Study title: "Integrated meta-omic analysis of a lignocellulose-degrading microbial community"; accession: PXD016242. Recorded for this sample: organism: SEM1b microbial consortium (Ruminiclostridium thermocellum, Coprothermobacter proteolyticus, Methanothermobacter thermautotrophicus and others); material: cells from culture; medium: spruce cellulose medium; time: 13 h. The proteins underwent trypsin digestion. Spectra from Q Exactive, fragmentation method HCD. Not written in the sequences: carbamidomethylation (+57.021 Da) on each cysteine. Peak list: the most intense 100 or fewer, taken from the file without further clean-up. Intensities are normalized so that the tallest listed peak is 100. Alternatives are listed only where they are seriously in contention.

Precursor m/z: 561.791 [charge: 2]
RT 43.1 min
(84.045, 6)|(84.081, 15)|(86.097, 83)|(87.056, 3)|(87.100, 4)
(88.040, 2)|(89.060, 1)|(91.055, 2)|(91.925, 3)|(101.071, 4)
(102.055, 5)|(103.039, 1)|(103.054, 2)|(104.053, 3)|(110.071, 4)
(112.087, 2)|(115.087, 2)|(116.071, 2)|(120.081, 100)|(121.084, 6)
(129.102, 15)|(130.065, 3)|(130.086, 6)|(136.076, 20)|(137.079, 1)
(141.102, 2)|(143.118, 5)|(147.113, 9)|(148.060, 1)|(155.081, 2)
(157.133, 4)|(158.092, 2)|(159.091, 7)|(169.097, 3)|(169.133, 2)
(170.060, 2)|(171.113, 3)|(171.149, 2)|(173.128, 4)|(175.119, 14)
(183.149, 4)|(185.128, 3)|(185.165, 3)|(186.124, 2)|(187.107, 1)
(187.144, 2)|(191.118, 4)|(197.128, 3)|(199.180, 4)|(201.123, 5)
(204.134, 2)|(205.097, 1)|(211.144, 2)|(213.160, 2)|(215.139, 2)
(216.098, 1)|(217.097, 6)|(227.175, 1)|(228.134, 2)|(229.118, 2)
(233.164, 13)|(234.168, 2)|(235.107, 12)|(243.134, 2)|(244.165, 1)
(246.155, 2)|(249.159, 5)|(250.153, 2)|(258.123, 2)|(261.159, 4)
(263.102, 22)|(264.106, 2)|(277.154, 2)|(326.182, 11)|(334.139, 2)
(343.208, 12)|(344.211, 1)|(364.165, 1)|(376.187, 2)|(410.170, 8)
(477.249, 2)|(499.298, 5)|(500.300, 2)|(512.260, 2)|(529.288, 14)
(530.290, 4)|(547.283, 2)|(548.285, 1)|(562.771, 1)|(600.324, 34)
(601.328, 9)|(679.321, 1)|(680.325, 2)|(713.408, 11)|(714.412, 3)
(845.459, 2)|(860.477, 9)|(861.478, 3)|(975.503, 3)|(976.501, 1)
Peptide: FDFIAWPAR (prob. 99%)
Modified residues: none
Elemental formula: C56H75N13O12
Calculated monoisotopic mass: 1121.5658 Da
Matched intensity: 67%
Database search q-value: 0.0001
Protein: Dockerin type 1 (Cthe_3132, A3DK48)
Residues: 214-222
Organism: Acetivibrio thermocellus
Precursor neutral mass: 1121.567 Da
Order taken from the database: none
Interpreted peaks: L/I immonium (86.097) | L/I immonium M+1 (87.100) | D immonium (88.040) | R-NH3 immonium (112.087) | F immonium (120.081) | F immonium M+1 (121.084) | int PA-CO (141.102) | int IA-CO (157.133) | y1-NH3 (158.092) | W immonium (159.091) | int PA (169.097) | y1 (175.119) | int IA (185.128) | int FI-CO (233.164) | int FI-CO M+1 (234.168) | a2 (235.107) | y2 (246.155) | int AW (258.123) | int FI (261.159) | b2 (263.102) | b2 M+1 (264.106) | y3-NH3 (326.182) | y3 (343.208) | y3 M+1 (344.211) | int DFI (376.187) | b3 (410.170) | y4-NH3 (512.260) | y4 (529.288) | y4 M+1 (530.290) | y5 (600.324) | y5 M+1 (601.328) | y6 (713.408) | y6 M+1 (714.412) | y7 (860.477) | y7 M+1 (861.478) | y8 (975.503) | y8 M+1 (976.501)